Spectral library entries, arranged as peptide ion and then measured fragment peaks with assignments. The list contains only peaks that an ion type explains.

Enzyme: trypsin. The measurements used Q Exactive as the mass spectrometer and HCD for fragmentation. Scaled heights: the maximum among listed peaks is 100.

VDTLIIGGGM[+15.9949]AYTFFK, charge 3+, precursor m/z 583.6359
129.102	55	y1-H2O
130.086	43	y1-NH3
136.076	79	Imm-Y
147.113	76	y1
187.107	36	a2
215.102	77	b2
294.181	85	y2
298.139	74	b3-H2O
312.155	74	int DTL-H2O
316.150	100	b3
330.165	45	int DTL
411.223	46	b4-H2O
429.234	55	b4
441.249	48	y3
443.249	36	int DTLI
542.291	55	y4
705.360	58	y5
776.396	99	y6
1030.497	70	y10-CH4SO
1094.496	62	y10
Probability correct: 99%

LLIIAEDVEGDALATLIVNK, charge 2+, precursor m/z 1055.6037
147.112	13	y1
185.128	14	int IA
185.164	17	int IV-CO
199.180	50	a2
201.087	10	int AE
213.159	53	int IV
227.175	100	b2
244.129	9	y2-NH3
261.155	42	y2
298.212	26	int IIA
314.170	14	int IAE
316.113	14	int AED
326.243	41	int LIV
340.259	57	b3
360.223	37	y3
411.296	20	int LIIA
415.181	9	int AEDV
427.255	20	int IIAE
429.197	15	int IAED
473.308	24	y4
586.392	17	y5
687.438	17	y6
758.475	15	y7
942.595	11	y9
1114.646	17	y11
1243.687	24	y12
1657.857	9	y16
1658.862	14	y16 isotope
Probability correct: 99%